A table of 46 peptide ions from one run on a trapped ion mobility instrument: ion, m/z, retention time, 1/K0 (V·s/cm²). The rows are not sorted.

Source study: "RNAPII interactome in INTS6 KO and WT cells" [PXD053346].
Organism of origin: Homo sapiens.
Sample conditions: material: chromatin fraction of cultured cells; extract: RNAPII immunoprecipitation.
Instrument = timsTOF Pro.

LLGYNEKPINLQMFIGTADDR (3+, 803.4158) RT 37.6 min; 1/K0 = 0.912
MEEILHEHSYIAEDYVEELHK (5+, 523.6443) RT 26.8 min; 1/K0 = 0.834
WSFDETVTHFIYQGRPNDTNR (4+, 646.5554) RT 34.2 min; 1/K0 = 0.868
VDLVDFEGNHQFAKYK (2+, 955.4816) RT 23.7 min; 1/K0 = 1.091
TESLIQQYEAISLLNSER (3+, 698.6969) RT 39.3 min; 1/K0 = 0.945
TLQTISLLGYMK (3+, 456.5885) RT 36.5 min; 1/K0 = 0.772
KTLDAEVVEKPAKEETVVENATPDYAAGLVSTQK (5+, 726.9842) RT 24.8 min; 1/K0 = 0.983
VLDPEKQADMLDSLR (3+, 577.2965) RT 27.4 min; 1/K0 = 0.830
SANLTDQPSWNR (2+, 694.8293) RT 17.7 min; 1/K0 = 0.937
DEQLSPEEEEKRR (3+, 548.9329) RT 8.9 min; 1/K0 = 0.763
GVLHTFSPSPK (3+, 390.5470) RT 15.4 min; 1/K0 = 0.741
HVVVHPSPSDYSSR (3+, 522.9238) RT 10.2 min; 1/K0 = 0.813
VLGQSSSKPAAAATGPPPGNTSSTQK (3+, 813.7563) RT 11.0 min; 1/K0 = 0.952
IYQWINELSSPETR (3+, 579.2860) RT 32.5 min; 1/K0 = 0.848
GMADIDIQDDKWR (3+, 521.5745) RT 24.1 min; 1/K0 = 0.806
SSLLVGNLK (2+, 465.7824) RT 22.9 min; 1/K0 = 0.796
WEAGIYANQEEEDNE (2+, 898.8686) RT 24.5 min; 1/K0 = 1.066
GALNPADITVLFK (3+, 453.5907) RT 41.1 min; 1/K0 = 0.786
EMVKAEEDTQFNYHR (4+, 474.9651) RT 14.6 min; 1/K0 = 0.796
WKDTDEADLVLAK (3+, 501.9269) RT 22.5 min; 1/K0 = 0.810
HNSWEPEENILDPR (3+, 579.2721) RT 25.1 min; 1/K0 = 0.795
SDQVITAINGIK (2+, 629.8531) RT 25.1 min; 1/K0 = 0.938
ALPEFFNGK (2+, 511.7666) RT 27.6 min; 1/K0 = 0.813
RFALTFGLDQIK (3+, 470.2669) RT 33.3 min; 1/K0 = 0.793
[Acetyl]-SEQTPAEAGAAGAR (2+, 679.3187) RT 12.5 min; 1/K0 = 0.955
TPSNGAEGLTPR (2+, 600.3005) RT 12.1 min; 1/K0 = 0.857
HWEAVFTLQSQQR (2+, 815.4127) RT 25.6 min; 1/K0 = 1.041
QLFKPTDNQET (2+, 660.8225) RT 15.4 min; 1/K0 = 0.921
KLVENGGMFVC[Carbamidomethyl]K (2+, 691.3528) RT 17.6 min; 1/K0 = 0.962
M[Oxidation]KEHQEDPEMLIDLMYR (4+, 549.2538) RT 32.6 min; 1/K0 = 0.829
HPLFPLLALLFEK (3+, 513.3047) RT 42.9 min; 1/K0 = 0.827
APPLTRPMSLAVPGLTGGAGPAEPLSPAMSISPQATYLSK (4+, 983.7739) RT 40.6 min; 1/K0 = 1.007
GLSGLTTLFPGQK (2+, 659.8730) RT 33.2 min; 1/K0 = 0.938
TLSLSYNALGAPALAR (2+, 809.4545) RT 32.6 min; 1/K0 = 1.030
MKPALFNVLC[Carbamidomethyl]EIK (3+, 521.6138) RT 35.3 min; 1/K0 = 0.747
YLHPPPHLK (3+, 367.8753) RT 10.7 min; 1/K0 = 0.743
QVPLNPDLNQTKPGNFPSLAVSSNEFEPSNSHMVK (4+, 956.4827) RT 30.4 min; 1/K0 = 1.111
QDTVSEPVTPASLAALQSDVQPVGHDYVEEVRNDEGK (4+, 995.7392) RT 33.2 min; 1/K0 = 1.096
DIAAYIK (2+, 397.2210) RT 22.9 min; 1/K0 = 0.739
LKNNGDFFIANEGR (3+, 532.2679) RT 20.7 min; 1/K0 = 0.780
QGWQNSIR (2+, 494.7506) RT 15.2 min; 1/K0 = 0.837
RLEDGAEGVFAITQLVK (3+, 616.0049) RT 36.7 min; 1/K0 = 0.900
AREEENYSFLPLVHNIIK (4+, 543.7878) RT 34.6 min; 1/K0 = 0.822
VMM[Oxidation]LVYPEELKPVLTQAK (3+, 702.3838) RT 33.1 min; 1/K0 = 0.941
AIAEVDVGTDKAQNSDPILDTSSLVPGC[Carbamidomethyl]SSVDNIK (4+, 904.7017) RT 32.4 min; 1/K0 = 1.050
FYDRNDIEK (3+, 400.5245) RT 11.4 min; 1/K0 = 0.720